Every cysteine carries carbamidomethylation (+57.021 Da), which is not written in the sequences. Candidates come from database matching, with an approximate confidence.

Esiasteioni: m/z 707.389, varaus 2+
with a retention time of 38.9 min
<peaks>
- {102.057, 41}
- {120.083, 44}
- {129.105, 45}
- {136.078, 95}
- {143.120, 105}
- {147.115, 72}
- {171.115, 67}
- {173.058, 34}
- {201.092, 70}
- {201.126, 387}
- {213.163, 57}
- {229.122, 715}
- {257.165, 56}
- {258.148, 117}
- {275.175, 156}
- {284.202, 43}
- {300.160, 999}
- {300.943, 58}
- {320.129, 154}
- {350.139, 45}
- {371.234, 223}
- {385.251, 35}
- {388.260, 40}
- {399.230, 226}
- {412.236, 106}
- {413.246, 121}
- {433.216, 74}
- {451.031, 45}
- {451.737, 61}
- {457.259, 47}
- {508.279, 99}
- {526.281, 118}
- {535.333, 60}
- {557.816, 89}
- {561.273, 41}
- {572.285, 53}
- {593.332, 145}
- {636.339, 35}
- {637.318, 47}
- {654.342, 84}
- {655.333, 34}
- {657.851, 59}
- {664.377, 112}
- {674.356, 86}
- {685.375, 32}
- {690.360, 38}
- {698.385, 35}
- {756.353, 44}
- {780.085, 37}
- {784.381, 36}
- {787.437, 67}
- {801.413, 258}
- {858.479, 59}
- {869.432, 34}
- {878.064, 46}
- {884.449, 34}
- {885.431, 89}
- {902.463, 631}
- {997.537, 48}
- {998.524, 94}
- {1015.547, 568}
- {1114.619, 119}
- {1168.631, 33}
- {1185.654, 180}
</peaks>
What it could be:
- VEAVLTFQNHQK	99%
Mods: none | Molecular formula: C63H100N18O19 | Calculated mass: 1412.7412 Da | Intensity explained: 82% | Source protein: DNA-binding response regulator (BTBSAS_60094, A0A1D2KG87) | Position in protein: 194-205 | Neutral mass: 1412.763 Da
Marked peaks:
<peaks>
- {102.057, 41} (E immonium)
- {120.083, 44} (F immonium)
- {129.105, 45} (y1-H2O)
- {136.078, 95} (?)
- {143.120, 105} (int AV-CO)
- {147.115, 72} (y1)
- {171.115, 67} (int AV)
- {173.058, 34} (?)
- {201.092, 70} (?)
- {201.126, 387} (a2)
- {213.163, 57} (int VL)
- {229.122, 715} (b2)
- {257.165, 56} (y2-H2O)
- {258.148, 117} (y2-NH3)
- {275.175, 156} (y2)
- {284.202, 43} (int AVL)
- {300.160, 999} (b3)
- {300.943, 58} (?)
- {320.129, 154} (?)
- {350.139, 45} (?)
- {371.234, 223} (a4)
- {385.251, 35} (int AVLT)
- {388.260, 40} (?)
- {399.230, 226} (b4)
- {412.236, 106} (y3)
- {413.246, 121} (int EAVL)
- {433.216, 74} (?)
- {451.031, 45} (?)
- {451.737, 61} (y7++)
- {457.259, 47} (?)
- {508.279, 99} (y8++)
- {526.281, 118} (y4)
- {535.333, 60} (?)
- {557.816, 89} (y9++)
- {561.273, 41} (?)
- {572.285, 53} (?)
- {593.332, 145} (y10++)
- {636.339, 35} (?)
- {637.318, 47} (y5-NH3)
- {654.342, 84} (y5)
- {655.333, 34} (?)
- {657.851, 59} (y11++)
- {664.377, 112} (?)
- {674.356, 86} (?)
- {685.375, 32} (?)
- {690.360, 38} (?)
- {698.385, 35} (prec-H2O++)
- {756.353, 44} (?)
- {780.085, 37} (?)
- {784.381, 36} (y6-NH3)
- {787.437, 67} (?)
- {801.413, 258} (y6)
- {858.479, 59} (?)
- {869.432, 34} (?)
- {878.064, 46} (?)
- {884.449, 34} (y7-H2O)
- {885.431, 89} (y7-NH3)
- {902.463, 631} (y7)
- {997.537, 48} (y8-H2O)
- {998.524, 94} (y8-NH3)
- {1015.547, 568} (y8)
- {1114.619, 119} (y9)
- {1168.631, 33} (y10-NH3)
- {1185.654, 180} (y10)
</peaks>

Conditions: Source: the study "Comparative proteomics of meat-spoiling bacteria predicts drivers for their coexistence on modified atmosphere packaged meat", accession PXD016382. Sample conditions: material: bacterial cells; medium: meat simulation medium; time: exponential growth phase. Proteins were subjected to digestion with trypsin. Instrument used: Q Exactive HF-X. Fragmentation used: HCD.